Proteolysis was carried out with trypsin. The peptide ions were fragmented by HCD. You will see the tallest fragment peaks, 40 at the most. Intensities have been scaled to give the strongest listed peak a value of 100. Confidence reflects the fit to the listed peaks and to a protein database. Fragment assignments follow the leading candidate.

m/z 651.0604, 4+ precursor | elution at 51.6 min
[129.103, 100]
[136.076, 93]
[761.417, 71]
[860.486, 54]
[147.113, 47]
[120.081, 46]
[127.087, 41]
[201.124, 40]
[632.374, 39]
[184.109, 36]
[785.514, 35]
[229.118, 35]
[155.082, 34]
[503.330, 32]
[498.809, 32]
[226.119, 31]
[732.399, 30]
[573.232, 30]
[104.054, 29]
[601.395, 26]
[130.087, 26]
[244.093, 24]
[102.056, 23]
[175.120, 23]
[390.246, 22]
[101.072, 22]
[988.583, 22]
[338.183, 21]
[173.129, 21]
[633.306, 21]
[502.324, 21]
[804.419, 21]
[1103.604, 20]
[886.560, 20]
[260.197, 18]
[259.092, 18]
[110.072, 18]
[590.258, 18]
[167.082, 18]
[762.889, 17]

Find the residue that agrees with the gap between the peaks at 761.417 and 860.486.
Gap of 99.069 observed, consistent with residue mass 99.068 for valine (V).

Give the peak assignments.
{"y1 +K": 147.113, "y3 +SR": 390.246, "y4 +I": 503.330, "y5 +E": 632.374, "y6 +E": 761.417, "y7 +V": 860.486, "y8 +K": 988.583, "y9 +D": 1103.604, "y12(2+) +EEY": 762.889, "b2 +GP": 155.082, "b3 +A": 226.119, "b6 +SNY": 590.258, "y1-18": 129.103, "y1-17": 130.087, "b6-17": 573.232, "a2": 127.087, "int IS-28": 173.129, "int IS": 201.124, "int LD": 229.118, "int DQ": 244.093, "int EE": 259.092, "immonium Q": 101.072, "immonium E": 102.056, "immonium M": 104.054, "immonium Y": 136.076}

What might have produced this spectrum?
1. GPASNYLDQMEEYDKVEEISRK, probability 0.99

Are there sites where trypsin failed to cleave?
Yes; the enzyme missed 2, after K15 and R21.

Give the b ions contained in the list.
b2, b3 and b6.

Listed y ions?
y1, y3, y4, y5, y6, y7, y8, y9 and y12.

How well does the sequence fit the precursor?
Compared with the calculated m/z (651.0589), the error amounts to +2.3 ppm.